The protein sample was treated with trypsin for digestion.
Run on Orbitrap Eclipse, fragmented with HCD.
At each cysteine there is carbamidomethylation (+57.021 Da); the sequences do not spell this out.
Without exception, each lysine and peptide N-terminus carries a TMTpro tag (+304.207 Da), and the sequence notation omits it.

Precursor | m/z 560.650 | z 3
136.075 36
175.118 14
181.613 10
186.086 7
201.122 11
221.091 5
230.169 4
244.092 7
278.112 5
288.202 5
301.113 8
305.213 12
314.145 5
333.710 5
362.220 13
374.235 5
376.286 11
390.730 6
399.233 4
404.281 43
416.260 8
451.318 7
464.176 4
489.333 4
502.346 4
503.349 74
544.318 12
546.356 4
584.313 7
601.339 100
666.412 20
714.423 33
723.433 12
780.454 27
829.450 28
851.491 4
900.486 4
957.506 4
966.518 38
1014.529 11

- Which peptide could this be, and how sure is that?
  VVYGGADIGQQIR
Confidence in the match: 99%
Not ruled out: none in contention

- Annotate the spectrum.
  136.075 (imm Y), 175.118 (y1+), 186.086 (int. GQ), 221.091 (int. YG), 244.092 (int. GAD), 278.112 (int. YGG), 288.202 (y2+), 301.113 (int. GGAD), 305.213 (cleaved tag), 314.145 (int. GQQ), 376.286 (a1+), 399.233 (y3-NH3+), 404.281 (b1+), 416.260 (y3+), 503.349 (b2+), 544.318 (y4+), 584.313 (y5-NH3+), 601.339 (y5+), 666.412 (b3+), 714.423 (y6+), 723.433 (b4+), 780.454 (b5+), 829.450 (y7+), 851.491 (b6+), 900.486 (y8+), 957.506 (y9+), 966.518 (b7+), 1014.529 (y10+)

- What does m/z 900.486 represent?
  What appears at m/z 900.486 is y8+, namely the last 8 residues (ADIGQQIR), charge 1+.

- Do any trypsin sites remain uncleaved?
  Zero missed sites.

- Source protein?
  ATP-dependent RNA helicase DDX3X (DDX3X, O00571), residues 299 to 311; number of other genes with the same peptide: 1.